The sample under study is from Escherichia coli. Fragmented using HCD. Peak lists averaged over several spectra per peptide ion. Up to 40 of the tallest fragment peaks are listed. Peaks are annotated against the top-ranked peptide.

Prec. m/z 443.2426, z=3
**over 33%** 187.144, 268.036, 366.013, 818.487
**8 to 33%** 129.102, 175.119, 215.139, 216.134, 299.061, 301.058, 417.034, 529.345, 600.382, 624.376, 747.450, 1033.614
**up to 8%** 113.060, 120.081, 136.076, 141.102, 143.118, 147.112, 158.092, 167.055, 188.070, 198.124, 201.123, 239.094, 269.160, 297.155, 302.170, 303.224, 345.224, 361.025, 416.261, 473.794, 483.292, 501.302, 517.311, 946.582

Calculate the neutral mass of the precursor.
With 1.00728 as the proton mass, (m/z − 1.00728) × 3 = 1326.706 Da.

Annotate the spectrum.
ion	m/z
imm(F)	120.081
y1-NH3	158.092
y1	175.119
y3	345.224
y4	416.261
y9++	473.794
b5-H3PO4	483.292
y10++	517.311
y5	529.345
y6	600.382
y7	747.450
y8	818.487
y9	946.582
y10	1033.614

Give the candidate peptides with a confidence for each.
T(ph)LSKAFALAGLR
ID confidence: 90%
Other candidates: TLS(ph)KAFALAGLR - 10%

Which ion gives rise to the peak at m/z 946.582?
The peak at m/z 946.582 comes from y9, that is, the last 9 residues (KAFALAGLR), charge 1+.

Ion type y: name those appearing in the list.
y1, y3, y4, y5, y6, y7, y8, y9 and y10.

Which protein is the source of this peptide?
Histidinol-phosphate aminotransferase (hisC, P06986), residues 211 to 222.